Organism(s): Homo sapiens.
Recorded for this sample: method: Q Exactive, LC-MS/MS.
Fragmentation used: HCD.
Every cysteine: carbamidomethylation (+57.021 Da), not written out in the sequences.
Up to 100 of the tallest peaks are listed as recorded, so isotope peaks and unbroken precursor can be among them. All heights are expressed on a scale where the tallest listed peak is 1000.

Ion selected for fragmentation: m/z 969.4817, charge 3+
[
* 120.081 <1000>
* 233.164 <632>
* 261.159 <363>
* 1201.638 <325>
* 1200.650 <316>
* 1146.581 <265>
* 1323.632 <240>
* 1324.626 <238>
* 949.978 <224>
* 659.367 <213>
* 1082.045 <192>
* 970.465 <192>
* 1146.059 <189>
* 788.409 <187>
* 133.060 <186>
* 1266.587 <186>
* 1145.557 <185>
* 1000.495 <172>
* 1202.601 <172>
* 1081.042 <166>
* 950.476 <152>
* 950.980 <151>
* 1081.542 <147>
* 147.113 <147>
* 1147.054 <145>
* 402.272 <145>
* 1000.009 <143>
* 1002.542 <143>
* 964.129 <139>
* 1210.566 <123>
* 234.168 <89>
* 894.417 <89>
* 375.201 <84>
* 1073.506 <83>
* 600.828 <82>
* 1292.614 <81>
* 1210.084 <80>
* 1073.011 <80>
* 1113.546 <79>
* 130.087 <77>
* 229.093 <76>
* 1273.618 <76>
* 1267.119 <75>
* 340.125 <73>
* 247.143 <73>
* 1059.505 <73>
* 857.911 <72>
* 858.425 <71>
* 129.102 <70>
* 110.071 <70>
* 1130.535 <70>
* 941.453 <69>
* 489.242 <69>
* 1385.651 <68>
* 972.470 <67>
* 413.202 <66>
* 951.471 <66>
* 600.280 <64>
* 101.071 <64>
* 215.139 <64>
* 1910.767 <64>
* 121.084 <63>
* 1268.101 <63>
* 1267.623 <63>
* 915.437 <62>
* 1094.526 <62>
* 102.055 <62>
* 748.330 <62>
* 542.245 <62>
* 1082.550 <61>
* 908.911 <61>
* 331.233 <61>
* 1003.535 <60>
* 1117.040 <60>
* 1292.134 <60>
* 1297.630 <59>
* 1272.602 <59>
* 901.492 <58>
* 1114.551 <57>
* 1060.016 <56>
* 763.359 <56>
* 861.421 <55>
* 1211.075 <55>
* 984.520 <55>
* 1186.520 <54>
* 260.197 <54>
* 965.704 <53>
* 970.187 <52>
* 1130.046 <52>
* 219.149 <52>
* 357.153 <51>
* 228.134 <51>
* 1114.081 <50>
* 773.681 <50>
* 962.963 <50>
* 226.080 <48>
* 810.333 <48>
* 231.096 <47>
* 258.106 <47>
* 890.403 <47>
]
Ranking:
- FLNNQEYVLAHTEM[+15.9949]PTTLEGAEAAIK - 99%
Modifications: oxidation on M14; Chemical formula: C128H200N32O43S; Calculated monoisotopic mass: 2905.4168 Da; Mass error: +2.2 ppm; Protein: Spectrin beta chain, non-erythrocytic 1 (SPTBN1, Q01082); Protein positions: 1184-1209; Protein's organism: Homo sapiens; Precursor neutral mass: 2905.423 Da; Residues the ladder does not order: F1-L2, Y7-V8, L9-A10, H11-M14, P15-T16, G20-E22
Ions assigned:
y1: 147.113
y2: 260.197
y3: 331.233
y4: 402.272
y7: 659.367
y8: 788.409
y9: 901.492
y10: 1002.542
y12: 1200.650
y12++: 600.828
y16++: 857.911
y18++: 949.978
y20++: 1081.042
y21++: 1145.557
y23++: 1266.587
y24++: 1323.632
b2: 261.159
b3: 375.201
b4: 489.242
y1-H2O: 129.102
y1-NH3: 130.087
y10-H2O: 984.520
y18-NH3++: 941.453
b5-NH3: 600.280
a2: 233.164
int TL: 215.139
int LN: 228.134
int NN: 229.093
int TE: 231.096
int QE: 258.106
int NNQ: 357.153
imm Q: 101.071
imm E: 102.055
imm H: 110.071
imm F: 120.081
imm F M+1: 121.084
a2 M+1: 234.168
y18++ M+1: 950.476
y18++ M+2: 950.980
y20++ M+1: 1081.542
y20++ M+2: 1082.045
y20++ M+3: 1082.550
y21++ M+1: 1146.059